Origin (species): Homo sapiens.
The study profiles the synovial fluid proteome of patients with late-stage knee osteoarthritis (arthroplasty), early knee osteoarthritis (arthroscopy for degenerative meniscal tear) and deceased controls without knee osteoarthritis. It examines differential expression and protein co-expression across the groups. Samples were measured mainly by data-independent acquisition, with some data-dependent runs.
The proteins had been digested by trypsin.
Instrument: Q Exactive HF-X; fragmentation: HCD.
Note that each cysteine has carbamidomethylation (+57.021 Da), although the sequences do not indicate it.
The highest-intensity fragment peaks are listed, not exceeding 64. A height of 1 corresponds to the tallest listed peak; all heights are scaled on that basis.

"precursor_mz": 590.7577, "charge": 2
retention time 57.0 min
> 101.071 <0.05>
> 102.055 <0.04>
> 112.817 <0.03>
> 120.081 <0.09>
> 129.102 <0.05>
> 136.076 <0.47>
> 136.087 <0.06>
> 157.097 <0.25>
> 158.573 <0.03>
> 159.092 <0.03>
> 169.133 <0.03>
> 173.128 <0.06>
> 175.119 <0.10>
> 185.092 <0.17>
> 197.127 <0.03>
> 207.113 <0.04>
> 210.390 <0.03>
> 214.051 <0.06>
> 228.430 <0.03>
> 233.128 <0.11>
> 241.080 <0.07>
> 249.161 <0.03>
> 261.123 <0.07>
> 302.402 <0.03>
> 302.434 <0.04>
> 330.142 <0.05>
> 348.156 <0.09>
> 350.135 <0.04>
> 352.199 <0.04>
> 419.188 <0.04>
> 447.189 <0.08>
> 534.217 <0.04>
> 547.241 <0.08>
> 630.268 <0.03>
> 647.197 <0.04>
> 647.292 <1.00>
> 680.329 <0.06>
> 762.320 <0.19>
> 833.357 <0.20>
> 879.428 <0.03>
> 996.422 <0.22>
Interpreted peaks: 175.119: y_1+ | 647.292: y_5+ | 762.320: y_6+ | 833.357: y_7+ | 996.422: y_8+ | 547.241: y_9++ | 185.092: b_2+ | 348.156: b_3+ | 419.188: b_4+ | 534.217: b_5+ | 630.268: y_5-NH3+ | 330.142: b_3-H2O+ | 157.097: a_2+ | 233.128: internal-PY-CO | 261.123: internal-PY | 350.135: internal-YAD | 447.189: internal-PYAD | 136.076: Imm-Y
Peptide call: SPYADPNTCR
Certainty: high, 99%
Calculated monoisotopic mass: 1179.4979 Da; Precursor error: +2.5 ppm; Backbone bonds with an ion: 6 of 9; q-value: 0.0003; Protein: Complement factor B (CFB, P00751); Species: Homo sapiens; Neutral mass: 1179.501 Da